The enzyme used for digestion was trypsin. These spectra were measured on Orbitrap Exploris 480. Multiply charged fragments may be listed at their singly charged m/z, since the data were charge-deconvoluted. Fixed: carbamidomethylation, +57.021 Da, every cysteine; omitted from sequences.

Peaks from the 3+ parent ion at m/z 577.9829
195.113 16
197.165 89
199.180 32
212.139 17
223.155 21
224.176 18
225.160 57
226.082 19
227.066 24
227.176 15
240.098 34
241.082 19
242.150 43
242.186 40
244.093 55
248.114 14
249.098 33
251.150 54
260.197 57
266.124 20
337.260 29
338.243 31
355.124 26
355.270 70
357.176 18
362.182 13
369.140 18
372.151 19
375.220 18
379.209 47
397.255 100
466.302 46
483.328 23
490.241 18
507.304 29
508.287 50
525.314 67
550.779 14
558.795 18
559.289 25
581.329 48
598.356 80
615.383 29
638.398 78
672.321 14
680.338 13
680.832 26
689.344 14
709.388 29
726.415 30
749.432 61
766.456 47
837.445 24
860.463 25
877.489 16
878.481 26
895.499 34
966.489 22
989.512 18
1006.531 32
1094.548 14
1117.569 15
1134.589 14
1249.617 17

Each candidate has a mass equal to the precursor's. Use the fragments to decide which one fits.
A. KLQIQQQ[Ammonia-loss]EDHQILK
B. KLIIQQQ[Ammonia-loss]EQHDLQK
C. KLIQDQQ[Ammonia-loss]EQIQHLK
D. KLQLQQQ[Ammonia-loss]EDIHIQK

The answer is C, KLIQDQQ[Ammonia-loss]EQIQHLK. b and y ions matched in the spectrum: 7 for A, 3 for B, 18 for C and 6 for D.

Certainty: fairly confident, 85%
Peak assignments: 199.180 is internal LI-CO; 223.155 is internal HL-CO; 224.176 is b2-H2O; 225.160 is b2-NH3; 227.176 is internal LI; 240.098 is internal QQ[Ammonia-loss]; 241.082 is internal Q[Ammonia-loss]E; 242.150 is internal IQ; 242.186 is b2; 244.093 is internal QD; 251.150 is internal HL; 260.197 is y2; 266.124 is internal QH; 337.260 is b3-H2O; 338.243 is b3-NH3; 355.124 is internal DQQ[Ammonia-loss]; 355.270 is b3; 357.176 is internal IQD; 369.140 is internal QQ[Ammonia-loss]E; 372.151 is internal QDQ; 375.220 is y6-NH3^2; 379.209 is internal IQH; 397.255 is y3; 466.302 is b4-NH3; 483.328 is b4; 507.304 is y4-H2O; 508.287 is y4-NH3; 525.314 is y4; 558.795 is y9-H2O^2; 559.289 is y9-NH3^2; 581.329 is b5-NH3; 598.356 is b5; 638.398 is y5; 680.338 is y11-H2O^2; 680.832 is y11-NH3^2; 689.344 is y11^2; 709.388 is b6-NH3; 726.415 is b6; 749.432 is y6-NH3; 766.456 is y6; 837.445 is b7; 877.489 is y7-H2O; 878.481 is y7-NH3; 895.499 is y7; 966.489 is b8; 989.512 is y8-NH3; 1006.531 is y8; 1094.548 is b9; 1117.569 is y9-NH3; 1134.589 is y9; 1249.617 is y10